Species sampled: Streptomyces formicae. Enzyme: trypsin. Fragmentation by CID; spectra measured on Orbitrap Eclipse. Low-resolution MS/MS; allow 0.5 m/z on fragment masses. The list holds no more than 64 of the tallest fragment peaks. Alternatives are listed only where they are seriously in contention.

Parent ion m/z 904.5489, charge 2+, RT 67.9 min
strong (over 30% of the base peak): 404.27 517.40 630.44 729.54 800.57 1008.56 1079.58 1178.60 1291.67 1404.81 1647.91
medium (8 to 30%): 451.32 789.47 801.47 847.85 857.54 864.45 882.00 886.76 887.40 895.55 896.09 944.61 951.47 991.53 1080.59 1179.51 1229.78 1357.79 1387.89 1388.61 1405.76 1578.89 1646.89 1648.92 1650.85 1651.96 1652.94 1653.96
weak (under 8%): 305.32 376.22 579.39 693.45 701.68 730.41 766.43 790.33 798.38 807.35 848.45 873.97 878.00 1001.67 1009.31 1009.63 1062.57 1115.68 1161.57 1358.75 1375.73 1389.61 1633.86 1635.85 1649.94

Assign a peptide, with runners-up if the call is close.
[+304.2071]-VLLVAGSGNNQK[+304.2071]
Assignment confidence: 99%

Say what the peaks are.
[(376.22, "a1"), (404.27, "b1"), (451.32, "y1"), (517.40, "b2"), (579.39, "y2"), (630.44, "b3"), (693.45, "y3"), (729.54, "b4"), (730.41, "b4 M+1"), (789.47, "y4-H2O"), (790.33, "y4-H2O M+1"), (800.57, "b5"), (801.47, "b5 M+1"), (807.35, "y4"), (857.54, "b6"), (864.45, "y5"), (895.55, "precursor-H2O 2+"), (944.61, "b7"), (951.47, "y6"), (991.53, "y7-NH3"), (1001.67, "b8"), (1008.56, "y7"), (1062.57, "y8-NH3"), (1079.58, "y8"), (1080.59, "y8 M+1"), (1115.68, "b9"), (1161.57, "y9-NH3"), (1178.60, "y9"), (1179.51, "y9 M+1"), (1229.78, "b10"), (1291.67, "y10"), (1357.79, "b11"), (1358.75, "b11 M+1"), (1404.81, "y11"), (1405.76, "y11 M+1")]

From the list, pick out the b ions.
b1, b2, b3, b4, b5, b6, b7, b8, b9, b10 and b11.

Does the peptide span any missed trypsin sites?
Count: 0.

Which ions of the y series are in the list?
y1, y2, y3, y4, y5, y6, y7, y8, y9, y10 and y11.

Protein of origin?
Putative secreted protein (KY5_2989, A0A291Q938), residues 80 to 91.